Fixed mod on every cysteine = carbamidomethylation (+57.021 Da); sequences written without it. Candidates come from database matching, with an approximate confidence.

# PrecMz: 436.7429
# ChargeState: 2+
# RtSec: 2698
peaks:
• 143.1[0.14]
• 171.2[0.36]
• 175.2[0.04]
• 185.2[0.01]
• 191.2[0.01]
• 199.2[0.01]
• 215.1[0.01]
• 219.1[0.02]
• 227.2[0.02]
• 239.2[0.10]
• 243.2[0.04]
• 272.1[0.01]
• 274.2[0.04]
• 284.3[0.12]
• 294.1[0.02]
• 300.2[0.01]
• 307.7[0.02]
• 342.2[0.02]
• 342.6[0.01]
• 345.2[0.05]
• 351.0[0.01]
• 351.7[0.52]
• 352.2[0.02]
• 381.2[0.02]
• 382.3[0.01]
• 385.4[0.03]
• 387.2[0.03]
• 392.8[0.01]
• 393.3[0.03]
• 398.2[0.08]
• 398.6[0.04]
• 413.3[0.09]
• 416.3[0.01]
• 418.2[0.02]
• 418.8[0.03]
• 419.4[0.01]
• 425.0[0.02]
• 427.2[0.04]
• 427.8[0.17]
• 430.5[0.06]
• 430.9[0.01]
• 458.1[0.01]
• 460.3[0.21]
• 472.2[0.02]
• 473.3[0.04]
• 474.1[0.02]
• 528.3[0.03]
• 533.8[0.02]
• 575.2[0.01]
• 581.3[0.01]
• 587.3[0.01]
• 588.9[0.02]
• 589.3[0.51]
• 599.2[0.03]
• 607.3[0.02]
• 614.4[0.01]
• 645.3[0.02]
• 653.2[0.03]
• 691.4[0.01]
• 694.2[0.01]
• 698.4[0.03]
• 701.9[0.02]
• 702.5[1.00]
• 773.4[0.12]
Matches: {"VAIEDAVR": 0.99}
Modified residues: none
Molecular formula: C37H65N11O13
Error: -5.8 ppm
Intensity explained: 77%
Bond coverage: 7 of 7
Precursor neutral mass: 871.471 Da
What each peak is:
  702.5 y6
  351.7 y6^2+
  589.3 y5
  171.2 b2
  460.3 y4
  427.8 precursor-H2O^2+
  143.1 a2
  773.4 y7
  284.3 b3
  413.3 b4
  345.2 y3
  175.2 y1
  274.2 y2
  528.3 b5
  698.4 b7
  599.2 b6
  385.4 a4
  387.2 y7^2+

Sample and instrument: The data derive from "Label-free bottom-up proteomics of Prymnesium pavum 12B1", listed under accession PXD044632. Sample origin: Prymnesium parvum. Experimental condition: strain: 12B1; material: lyophilized cell pellet; extract: tryptic peptides (urea/SDS lysate). The digest was prepared with trypsin. Fragmentation was carried out by CID, with Orbitrap Fusion as the instrument. Fragment masses are of low resolution, good to about 0.5 m/z.